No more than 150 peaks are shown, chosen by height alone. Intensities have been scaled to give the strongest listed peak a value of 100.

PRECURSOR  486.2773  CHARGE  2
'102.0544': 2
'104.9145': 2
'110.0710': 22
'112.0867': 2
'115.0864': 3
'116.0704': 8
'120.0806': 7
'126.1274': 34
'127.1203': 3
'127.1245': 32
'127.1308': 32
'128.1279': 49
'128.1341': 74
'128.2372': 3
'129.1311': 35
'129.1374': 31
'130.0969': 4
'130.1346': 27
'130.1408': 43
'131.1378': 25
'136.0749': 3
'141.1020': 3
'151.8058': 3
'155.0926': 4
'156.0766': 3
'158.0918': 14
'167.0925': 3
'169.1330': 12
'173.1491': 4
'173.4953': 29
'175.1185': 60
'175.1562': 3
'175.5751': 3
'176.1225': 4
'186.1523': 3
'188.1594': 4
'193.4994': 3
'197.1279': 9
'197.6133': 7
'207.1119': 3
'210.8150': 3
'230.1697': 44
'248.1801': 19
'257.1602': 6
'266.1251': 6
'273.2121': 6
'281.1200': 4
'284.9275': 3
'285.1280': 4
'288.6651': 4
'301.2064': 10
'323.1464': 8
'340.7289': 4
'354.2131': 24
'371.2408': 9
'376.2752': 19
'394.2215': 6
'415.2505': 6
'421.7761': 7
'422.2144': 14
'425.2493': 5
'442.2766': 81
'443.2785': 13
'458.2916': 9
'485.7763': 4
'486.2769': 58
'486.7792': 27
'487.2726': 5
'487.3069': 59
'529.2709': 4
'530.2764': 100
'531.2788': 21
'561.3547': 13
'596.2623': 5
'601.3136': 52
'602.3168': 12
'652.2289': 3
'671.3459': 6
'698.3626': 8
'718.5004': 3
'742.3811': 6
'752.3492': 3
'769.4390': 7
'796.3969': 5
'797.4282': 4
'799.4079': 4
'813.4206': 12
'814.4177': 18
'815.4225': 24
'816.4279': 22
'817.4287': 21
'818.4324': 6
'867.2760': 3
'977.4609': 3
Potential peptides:
#1 [+229.1629]-ANDAPVR (prob. 99%)
Modified residues: a TMT 6/10/11-plex tag on the N-terminus; Mass error: +0.2 ppm; Neutral mass: 970.540 Da; Order taken from the database: none
Peaks accounted for: {"112.0867": "imm. R-NH3", "126.1274": "reporter", "127.1203": "reporter", "127.1245": "reporter", "127.1308": "reporter", "128.1279": "reporter", "128.1341": "reporter", "129.1311": "reporter", "129.1374": "reporter", "130.1346": "reporter", "130.1408": "reporter", "131.1378": "reporter", "158.0918": "y1-NH3+", "169.1330": "int. PV-CO", "175.1185": "y1+", "176.1225": "y1+ M+1", "197.1279": "int. PV", "230.1697": "intact tag", "257.1602": "y2-NH3+", "273.2121": "a1+", "301.2064": "b1+", "354.2131": "y3-NH3+", "371.2408": "y3+", "415.2505": "b2+", "425.2493": "y4-NH3+", "442.2766": "y4+", "443.2785": "y4+ M+1", "486.2769": "precursor++", "486.7792": "precursor++ M+1", "530.2764": "b3+", "531.2788": "b3+ M+1", "601.3136": "b4+", "602.3168": "b4+ M+1", "671.3459": "y6+", "698.3626": "b5+", "769.4390": "a6+", "797.4282": "b6+"}

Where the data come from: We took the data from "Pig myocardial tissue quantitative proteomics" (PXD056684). Taxon: Sus scrofa domesticus. Proteins were proteolysed with trypsin. Note that the data were acquired on Orbitrap Fusion with HCD fragmentation.